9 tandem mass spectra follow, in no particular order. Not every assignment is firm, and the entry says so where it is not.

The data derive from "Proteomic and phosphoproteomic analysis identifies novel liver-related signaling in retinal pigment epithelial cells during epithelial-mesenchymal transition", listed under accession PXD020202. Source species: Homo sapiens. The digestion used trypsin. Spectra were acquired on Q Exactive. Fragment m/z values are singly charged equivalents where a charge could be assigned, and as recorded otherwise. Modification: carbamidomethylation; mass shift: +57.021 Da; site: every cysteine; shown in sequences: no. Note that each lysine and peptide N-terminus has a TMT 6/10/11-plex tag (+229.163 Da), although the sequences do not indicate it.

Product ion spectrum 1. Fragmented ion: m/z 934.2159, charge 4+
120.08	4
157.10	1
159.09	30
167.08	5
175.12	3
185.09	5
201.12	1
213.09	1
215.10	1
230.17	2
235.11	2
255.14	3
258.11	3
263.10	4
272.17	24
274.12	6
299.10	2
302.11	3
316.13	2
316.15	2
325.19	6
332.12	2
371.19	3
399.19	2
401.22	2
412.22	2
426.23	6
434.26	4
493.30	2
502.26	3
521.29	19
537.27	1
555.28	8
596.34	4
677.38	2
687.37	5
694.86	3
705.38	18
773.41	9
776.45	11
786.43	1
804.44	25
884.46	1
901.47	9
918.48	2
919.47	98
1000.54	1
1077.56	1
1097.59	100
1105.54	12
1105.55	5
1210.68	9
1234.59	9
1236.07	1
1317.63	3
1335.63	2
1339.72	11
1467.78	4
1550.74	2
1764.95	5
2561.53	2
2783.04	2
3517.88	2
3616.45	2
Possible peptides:
  GFSPSVDWETVDFDSAPSIQELPVQSAITEPR [confident, 99%]
Modifications: only the fixed ones | Formula: C164[13C]4H254N39[15N]O56 | Precursor error: -0.5 ppm | Observed mass: 3732.834 Da
Peak annotations: imm(F) at 120.08, internal-SP-CO at 157.10, imm(W) at 159.09, internal-SP-H2O at 167.08, y(1)+ at 175.12, internal-SP at 185.09, internal-TV at 201.12, internal-VD at 215.10, tag ion at 230.17, internal-FS at 235.11, y(2)-NH3+ at 255.14, internal-QE at 258.11, internal-DF at 263.10, y(2)+ at 272.17, internal-DW-CO at 274.12, internal-DW at 302.11, internal-WE at 316.13, internal-TVD at 316.15, internal-PVQ at 325.19, internal-IQE at 371.19, internal-PSVD at 399.19, y(3)+ at 401.22, internal-PVQS at 412.22, internal-PSIQ at 426.23, b(2)+ at 434.26, a(3)+ at 493.30, y(4)+ at 502.26, b(3)+ at 521.29, internal-PSIQE at 555.28, internal-PVQSAI at 596.34, a(5)+ at 677.38, b(5)-H2O+ at 687.37, b(5)+ at 705.38, y(7)+ at 773.41, a(6)+ at 776.45, b(6)-H2O+ at 786.43, b(6)+ at 804.44, y(8)+ at 901.47, b(7)+ at 919.47, y(9)+ at 1000.54, y(10)+ at 1097.59, b(8)+ at 1105.55, y(11)+ at 1210.68, b(9)+ at 1234.59, b(10)-H2O+ at 1317.63, y(12)+ at 1339.72, y(13)+ at 1467.78, y(16)+ at 1764.95

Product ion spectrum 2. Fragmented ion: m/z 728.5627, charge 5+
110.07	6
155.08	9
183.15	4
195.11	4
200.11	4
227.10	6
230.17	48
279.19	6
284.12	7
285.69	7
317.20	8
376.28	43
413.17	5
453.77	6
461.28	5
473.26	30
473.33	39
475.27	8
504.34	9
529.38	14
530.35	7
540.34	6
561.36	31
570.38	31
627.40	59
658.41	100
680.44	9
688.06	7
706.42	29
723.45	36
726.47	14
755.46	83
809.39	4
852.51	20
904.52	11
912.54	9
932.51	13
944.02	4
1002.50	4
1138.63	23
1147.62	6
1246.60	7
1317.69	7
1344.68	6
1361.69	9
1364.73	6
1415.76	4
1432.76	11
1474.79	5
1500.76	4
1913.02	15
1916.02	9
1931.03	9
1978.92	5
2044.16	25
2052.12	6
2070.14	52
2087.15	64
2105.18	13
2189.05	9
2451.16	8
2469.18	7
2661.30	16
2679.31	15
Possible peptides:
  SSS[+79.9663]PAGETEGDREPQARPGEGTAPLPPPGQK [likely, 70%]
  SS[+79.9663]SPAGETEGDREPQARPGEGTAPLPPPGQK [unlikely, 20%]
Observed mass: 3637.777 Da
Peak annotations (first sequence): tag ion at 230.17, internal-PGE at 284.12, b(1)+ at 317.20, y(1)+ at 376.28, b(3)-H3PO4+ at 473.26, y(2)+ at 504.34, y(3)+ at 561.36, y(4)+ at 658.41, y(5)+ at 755.46, y(6)+ at 852.51, y(20)-H2O++ at 1147.62

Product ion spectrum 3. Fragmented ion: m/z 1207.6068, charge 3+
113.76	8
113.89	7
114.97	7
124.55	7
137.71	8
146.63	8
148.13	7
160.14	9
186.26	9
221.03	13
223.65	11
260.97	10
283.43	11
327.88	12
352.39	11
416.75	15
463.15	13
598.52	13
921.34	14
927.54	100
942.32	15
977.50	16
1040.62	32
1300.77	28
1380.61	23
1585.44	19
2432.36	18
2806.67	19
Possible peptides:
  QMSTSEELDEMPVPDSESVFIIPGSVLLWR [possible, 60%]
Observed mass: 3619.799 Da
Peak annotations: y(8)+ at 927.54, y(9)+ at 1040.62, y(11)+ at 1300.77

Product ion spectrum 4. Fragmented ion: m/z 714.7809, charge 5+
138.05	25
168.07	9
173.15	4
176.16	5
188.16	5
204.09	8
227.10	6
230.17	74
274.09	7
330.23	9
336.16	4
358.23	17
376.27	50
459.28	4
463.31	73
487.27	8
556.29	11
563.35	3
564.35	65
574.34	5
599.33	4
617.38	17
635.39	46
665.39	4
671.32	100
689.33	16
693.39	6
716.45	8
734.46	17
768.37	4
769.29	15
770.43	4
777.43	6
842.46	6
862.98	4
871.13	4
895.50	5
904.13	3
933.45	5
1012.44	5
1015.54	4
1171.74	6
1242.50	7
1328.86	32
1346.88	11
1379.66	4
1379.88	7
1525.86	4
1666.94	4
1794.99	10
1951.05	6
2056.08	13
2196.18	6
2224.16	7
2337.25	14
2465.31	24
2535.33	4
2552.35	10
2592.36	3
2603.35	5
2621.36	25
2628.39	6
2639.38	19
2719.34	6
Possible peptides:
  QES[+79.9663]DPEDDDVKKPALQSSVVATSK [confident, 99%]
Modifications: phosphorylation on S3 | Formula: C139[13C]16H258N33[15N]4O55P | Precursor error: -0.1 ppm | Observed mass: 3568.868 Da
Peak annotations: internal-PE at 227.10, tag ion at 230.17, a(1)+ at 330.23, b(1)+ at 358.23, y(1)+ at 376.27, a(2)+ at 459.28, y(2)+ at 463.31, b(2)+ at 487.27, b(3)-H3PO4+ at 556.29, y(3)+ at 564.35, y(4)-H2O+ at 617.38, y(4)+ at 635.39, b(4)-H3PO4+ at 671.32, y(5)-H2O+ at 716.45, y(5)+ at 734.46, b(5)-H3PO4+ at 768.37, b(4)+ at 769.29, b(7)-H3PO4+ at 1012.44, b(9)-H3PO4+ at 1242.50, b(12)-H3PO4+ at 2056.08, b(14)-H3PO4+ at 2224.16, b(15)-H3PO4+ at 2337.25, b(16)-H3PO4+ at 2465.31, b(17)-H3PO4+ at 2552.35, b(18)-H3PO4+ at 2639.38, b(18)-H2O+ at 2719.34

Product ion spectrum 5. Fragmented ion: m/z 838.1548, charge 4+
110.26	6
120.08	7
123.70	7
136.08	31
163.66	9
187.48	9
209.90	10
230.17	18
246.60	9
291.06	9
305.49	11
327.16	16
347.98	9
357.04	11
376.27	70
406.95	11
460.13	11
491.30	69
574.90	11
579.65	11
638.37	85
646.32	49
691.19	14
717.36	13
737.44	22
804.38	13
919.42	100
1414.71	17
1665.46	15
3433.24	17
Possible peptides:
  ATEDASDLNDDDNLPTQELYYVFDK [probable, 90%]
Modifications: only the fixed ones | Formula: C141[13C]8H223N31[15N]2O54 | Precursor error: -0.8 ppm | Observed mass: 3348.590 Da
Peak annotations: imm(F) at 120.08, imm(Y) at 136.08, tag ion at 230.17, internal-PTQ at 327.16, y(1)+ at 376.27, internal-NDDD at 460.13, y(2)+ at 491.30, y(3)+ at 638.37, b(4)+ at 646.32, b(5)+ at 717.36, b(6)+ at 804.38, b(7)+ at 919.42

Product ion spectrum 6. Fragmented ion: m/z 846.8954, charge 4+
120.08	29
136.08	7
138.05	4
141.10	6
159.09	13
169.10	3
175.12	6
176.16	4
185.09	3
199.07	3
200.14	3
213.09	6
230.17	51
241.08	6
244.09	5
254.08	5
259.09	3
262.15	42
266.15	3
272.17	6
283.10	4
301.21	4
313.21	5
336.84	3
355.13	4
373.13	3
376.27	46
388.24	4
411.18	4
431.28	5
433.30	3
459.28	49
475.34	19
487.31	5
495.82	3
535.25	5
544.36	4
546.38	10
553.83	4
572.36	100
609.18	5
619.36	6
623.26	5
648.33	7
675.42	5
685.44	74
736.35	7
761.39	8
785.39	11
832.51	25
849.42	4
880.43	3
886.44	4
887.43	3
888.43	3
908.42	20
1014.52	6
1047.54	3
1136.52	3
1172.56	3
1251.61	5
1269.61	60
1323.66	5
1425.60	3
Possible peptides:
  ASALLFSS[+79.9663]DEEDQWNIPASQTHLASDSR [possible, 55%]
  ASALLFS[+79.9663]SDEEDQWNIPASQTHLASDSR [possible, 40%]
Observed mass: 3383.552 Da
Peak annotations (first sequence): imm(F) at 120.08, internal-PA-CO at 141.10, imm(W) at 159.09, internal-PA at 169.10, y(1)+ at 175.12, tag ion at 230.17, internal-EE-H2O at 241.08, internal-DQ at 244.09, internal-EE at 259.09, y(2)+ at 262.15, b(1)+ at 301.21, internal-EDQ-H2O at 355.13, internal-EDQ at 373.13, b(2)+ at 388.24, a(3)+ at 431.28, b(3)+ at 459.28, y(5)+ at 535.25, a(4)+ at 544.36, b(4)+ at 572.36, y(6)+ at 648.33, b(5)+ at 685.44, y(7)+ at 785.39, b(6)+ at 832.51, y(8)+ at 886.44, y(11)+ at 1172.56, y(12)-H2O+ at 1251.61, y(12)+ at 1269.61

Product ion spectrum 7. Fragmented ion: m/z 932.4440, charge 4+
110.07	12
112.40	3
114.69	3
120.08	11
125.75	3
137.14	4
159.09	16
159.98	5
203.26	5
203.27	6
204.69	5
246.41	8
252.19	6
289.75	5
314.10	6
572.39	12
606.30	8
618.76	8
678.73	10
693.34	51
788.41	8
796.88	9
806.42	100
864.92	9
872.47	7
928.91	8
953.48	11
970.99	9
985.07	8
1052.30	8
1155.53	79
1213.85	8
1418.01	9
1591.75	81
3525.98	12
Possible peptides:
  DFNSIFSDMGAWTLPSHPPELPGPESETPGER [possible, 60%]
Observed mass: 3725.747 Da
Peak annotations: imm(H) at 110.07, imm(F) at 120.08, imm(W) at 159.09, b(3)+ at 606.30, b(4)+ at 693.34, b(5)-H2O+ at 788.41, b(5)+ at 806.42, y(16)++ at 864.92, b(6)+ at 953.48, b(8)+ at 1155.53, y(15)+ at 1591.75

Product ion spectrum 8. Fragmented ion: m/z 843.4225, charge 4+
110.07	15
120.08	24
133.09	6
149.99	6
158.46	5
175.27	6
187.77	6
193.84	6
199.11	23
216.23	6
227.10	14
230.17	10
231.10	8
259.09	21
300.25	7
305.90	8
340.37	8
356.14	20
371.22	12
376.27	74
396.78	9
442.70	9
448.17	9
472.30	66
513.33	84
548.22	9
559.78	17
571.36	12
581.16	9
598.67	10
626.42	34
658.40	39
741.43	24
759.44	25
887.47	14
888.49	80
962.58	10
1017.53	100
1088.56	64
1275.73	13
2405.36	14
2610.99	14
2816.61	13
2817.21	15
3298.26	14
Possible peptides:
  IEVSTEEAPEEENDFFNSFTTVLHK [probable, 90%]
Modifications: only the fixed ones | Formula: C145[13C]8H230N32[15N]2O51 | Precursor error: -1.5 ppm | Observed mass: 3369.661 Da
Peak annotations: imm(H) at 110.07, imm(F) at 120.08, internal-PE-CO at 199.11, internal-PE at 227.10, tag ion at 230.17, internal-TE at 231.10, internal-EE at 259.09, internal-PEE at 356.14, y(1)+ at 376.27, b(2)+ at 472.30, y(2)+ at 513.33, b(3)+ at 571.36, y(3)+ at 626.42, b(4)+ at 658.40, b(5)-H2O+ at 741.43, b(5)+ at 759.44, b(6)+ at 888.49, b(7)+ at 1017.53, b(8)+ at 1088.56, y(9)+ at 1275.73

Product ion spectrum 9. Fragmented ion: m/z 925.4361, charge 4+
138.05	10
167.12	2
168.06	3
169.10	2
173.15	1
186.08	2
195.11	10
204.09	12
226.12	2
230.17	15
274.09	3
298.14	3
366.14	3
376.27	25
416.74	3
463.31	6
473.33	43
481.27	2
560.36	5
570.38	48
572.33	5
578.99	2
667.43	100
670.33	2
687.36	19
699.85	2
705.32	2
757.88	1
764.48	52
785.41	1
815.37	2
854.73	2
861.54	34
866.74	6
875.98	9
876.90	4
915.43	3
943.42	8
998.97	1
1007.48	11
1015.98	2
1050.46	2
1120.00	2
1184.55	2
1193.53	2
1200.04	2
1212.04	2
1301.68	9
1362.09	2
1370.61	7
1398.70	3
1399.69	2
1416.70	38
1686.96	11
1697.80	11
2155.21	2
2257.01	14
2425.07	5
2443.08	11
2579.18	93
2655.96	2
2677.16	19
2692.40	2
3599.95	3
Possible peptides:
  RADDFPVRDDPS[+79.9663]DVTDEDEGPAEPPPPPK [likely, 65%]
  RADDFPVRDDPSDVT[+79.9663]DEDEGPAEPPPPPK [unlikely, 35%]
Observed mass: 3697.715 Da
Peak annotations (first sequence): internal-PP-CO at 167.12, internal-PA at 169.10, internal-PP at 195.11, internal-GPA at 226.12, tag ion at 230.17, internal-PAE at 298.14, y(1)+ at 376.27, y(2)+ at 473.33, y(3)+ at 570.38, b(3)+ at 572.33, y(4)+ at 667.43, b(4)-NH3+ at 670.33, b(4)+ at 687.36, b(10)-H2O++ at 699.85, y(5)+ at 764.48, y(6)+ at 861.54, b(19)-H3PO4++ at 1193.53, b(9)+ at 1301.68, b(23)-H3PO4++ at 1370.61, b(10)-H2O+ at 1398.70, b(10)-NH3+ at 1399.69, b(10)+ at 1416.70, b(13)-H3PO4+ at 1697.80, b(18)-H3PO4+ at 2257.01, b(20)-H3PO4+ at 2443.08